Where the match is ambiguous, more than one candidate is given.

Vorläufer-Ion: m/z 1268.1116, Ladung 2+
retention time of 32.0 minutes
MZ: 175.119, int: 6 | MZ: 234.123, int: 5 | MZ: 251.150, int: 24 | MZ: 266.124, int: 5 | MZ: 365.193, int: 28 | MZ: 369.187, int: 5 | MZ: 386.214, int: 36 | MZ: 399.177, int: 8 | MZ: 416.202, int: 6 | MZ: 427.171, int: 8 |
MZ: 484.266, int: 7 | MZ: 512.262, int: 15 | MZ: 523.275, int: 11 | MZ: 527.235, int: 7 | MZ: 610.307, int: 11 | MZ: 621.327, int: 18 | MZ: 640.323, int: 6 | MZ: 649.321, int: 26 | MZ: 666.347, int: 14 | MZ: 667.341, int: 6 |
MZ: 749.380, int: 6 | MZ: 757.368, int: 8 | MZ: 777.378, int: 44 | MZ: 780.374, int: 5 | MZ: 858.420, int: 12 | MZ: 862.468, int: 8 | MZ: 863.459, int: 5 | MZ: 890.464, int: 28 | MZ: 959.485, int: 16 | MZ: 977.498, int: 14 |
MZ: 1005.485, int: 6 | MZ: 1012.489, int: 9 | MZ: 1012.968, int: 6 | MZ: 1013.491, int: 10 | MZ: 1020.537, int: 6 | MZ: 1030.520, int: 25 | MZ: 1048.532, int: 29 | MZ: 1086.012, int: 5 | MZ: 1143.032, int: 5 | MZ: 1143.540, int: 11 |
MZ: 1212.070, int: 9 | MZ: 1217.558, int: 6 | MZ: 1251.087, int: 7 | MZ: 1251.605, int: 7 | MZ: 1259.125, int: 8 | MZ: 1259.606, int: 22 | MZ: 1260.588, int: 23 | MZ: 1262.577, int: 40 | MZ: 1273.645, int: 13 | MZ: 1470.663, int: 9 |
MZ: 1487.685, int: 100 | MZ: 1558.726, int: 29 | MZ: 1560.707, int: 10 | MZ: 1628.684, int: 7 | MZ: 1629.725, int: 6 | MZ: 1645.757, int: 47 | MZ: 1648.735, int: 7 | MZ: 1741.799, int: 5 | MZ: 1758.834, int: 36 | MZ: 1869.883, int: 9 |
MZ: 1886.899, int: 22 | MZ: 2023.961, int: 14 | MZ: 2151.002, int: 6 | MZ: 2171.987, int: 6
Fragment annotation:
175.119 y1
386.214 y3
523.275 y4
610.307 y5
757.368 y6
858.420 y7
1005.485 y8
1262.577 y10
1487.685 y12
1558.726 y13
1645.757 y14
1758.834 y15
1886.899 y16
2023.961 y17
1012.489 y17 2+
1086.012 y18 2+
1143.032 y19 2+
251.150 b2
365.193 b3
512.262 b4
649.321 b5
777.378 b6
890.464 b7
977.498 b8
1048.532 b9
1273.645 b11
369.187 y3-NH3
1470.663 y12-NH3
1741.799 y15-NH3
1869.883 y16-NH3
959.485 b8-H2O
1030.520 b9-H2O
484.266 a4
621.327 a5
749.380 a6
862.468 a7
1020.537 a9
1259.606 parent-NH3 2+
266.124 int HQ
399.177 int HNF
527.235 int NFHQ
1143.540 y19 2+ isotope
Peptide: LHNFHQLSAPQPC[+57.0215]FTFSHPNR (confident, 99%)
Modifications: carbamidomethylation on C13
Molecular formula: C114H163N35O30S
Theoretical neutral mass: 2534.2026 Da
Precursor error: +2.4 ppm
Explained intensity: 82%
Bonds covered: 16 of 20
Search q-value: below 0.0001
Protein: Protein arginine N-methyltransferase 5 (PRMT5, O14744)
Protein's organism: Homo sapiens
Observed mass: 2534.209 Da
Residues the ladder does not order: L1-H2, P10-Q11, P12-C13, P19-N20

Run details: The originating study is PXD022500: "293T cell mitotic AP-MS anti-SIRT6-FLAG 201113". Taxonomy: Homo sapiens. Paclitaxel-arrested 293T cells lysed, anti-FLAG immunoprecipitation, SDS-PAGE, in-gel tryptic digestion; nano-LC C18 120 min gradient, Q Exactive HF-X DDA, ion trap CID MS/MS; Sequest HT/Proteome Discoverer and SAINT scoring. Recorded for this sample: strain: HEK293T; material: cells; treatment: paclitaxel (mitotic arrest); time: mitosis; medium: DMEM with 10% fetal bovine serum; extract: anti-FLAG immunoprecipitation, in-gel digest. Digestion enzyme: trypsin. For these spectra the fragmentation method was HCD.